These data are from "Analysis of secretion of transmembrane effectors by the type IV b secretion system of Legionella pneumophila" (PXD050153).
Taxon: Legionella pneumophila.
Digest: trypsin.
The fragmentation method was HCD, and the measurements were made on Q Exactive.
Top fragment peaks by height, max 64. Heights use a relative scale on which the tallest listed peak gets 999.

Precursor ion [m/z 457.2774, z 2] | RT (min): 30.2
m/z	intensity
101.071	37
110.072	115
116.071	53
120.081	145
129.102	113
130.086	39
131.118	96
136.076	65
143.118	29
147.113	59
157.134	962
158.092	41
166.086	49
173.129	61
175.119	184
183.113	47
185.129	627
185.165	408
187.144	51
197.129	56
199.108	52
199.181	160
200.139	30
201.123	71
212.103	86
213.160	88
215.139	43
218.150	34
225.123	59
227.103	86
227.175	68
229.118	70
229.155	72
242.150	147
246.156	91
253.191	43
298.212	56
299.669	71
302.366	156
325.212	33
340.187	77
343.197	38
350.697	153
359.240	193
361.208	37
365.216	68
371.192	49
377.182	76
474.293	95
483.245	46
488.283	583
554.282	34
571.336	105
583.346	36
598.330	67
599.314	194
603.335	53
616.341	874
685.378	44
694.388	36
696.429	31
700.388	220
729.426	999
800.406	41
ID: ALLQELAR, probability 99%
PTMs: none
Matched intensity: 61%
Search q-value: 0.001
Precursor neutral mass: 912.540 Da
Order not fixed by the main ion series: A1-L2
What each peak is: {"y1": 175.12, "y2": 246.16, "y3": 359.24, "y4": 488.28, "y5": 616.34, "y6": 729.43, "y6++": 365.22, "b2": 185.13, "b3": 298.21, "y1-NH3": 158.09, "y5-H2O": 598.33, "y5-NH3": 599.31, "y5-H2O++": 299.67, "a2": 157.13, "internal LL-CO": 199.18, "internal LL": 227.18, "internal LQ": 242.15, "internal LQE": 371.19, "imm(Q)": 101.07}